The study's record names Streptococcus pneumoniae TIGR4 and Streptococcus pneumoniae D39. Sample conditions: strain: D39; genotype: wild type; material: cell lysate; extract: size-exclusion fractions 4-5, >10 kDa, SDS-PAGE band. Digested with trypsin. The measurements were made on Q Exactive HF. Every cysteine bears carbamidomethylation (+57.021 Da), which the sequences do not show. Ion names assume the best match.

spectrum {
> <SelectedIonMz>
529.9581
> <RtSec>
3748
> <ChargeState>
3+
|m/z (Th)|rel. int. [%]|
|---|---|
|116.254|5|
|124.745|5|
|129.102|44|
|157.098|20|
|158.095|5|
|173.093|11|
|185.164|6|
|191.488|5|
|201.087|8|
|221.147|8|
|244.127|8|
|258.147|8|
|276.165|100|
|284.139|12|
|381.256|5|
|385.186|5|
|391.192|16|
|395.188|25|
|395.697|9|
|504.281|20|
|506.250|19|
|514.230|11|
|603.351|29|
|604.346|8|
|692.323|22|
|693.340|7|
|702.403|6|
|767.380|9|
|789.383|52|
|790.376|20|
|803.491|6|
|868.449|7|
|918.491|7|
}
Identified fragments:
mz,ion
276.165,y2+ +TR
391.192,y3+ +D
504.281,y4+ +L
603.351,y5+ +V
702.403,y6+ +V
918.491,y8+ +DT
201.087,b2+ +EA
158.095,y1-NH3+
244.127,y4-NH3++
767.380,b7-H2O+
868.449,b8-H2O+
173.093,a2+
Best match: EALLDKDTVVLDTR [99%]
Modified residues: none
Calculated monoisotopic mass: 1586.8516 Da
Bonds covered: 7 of 13
Species: Streptococcus pneumoniae
Observed mass: 1586.852 Da
Residues whose order the peaks leave open: E1-A2, L3-K6, D7-T8, T13-R14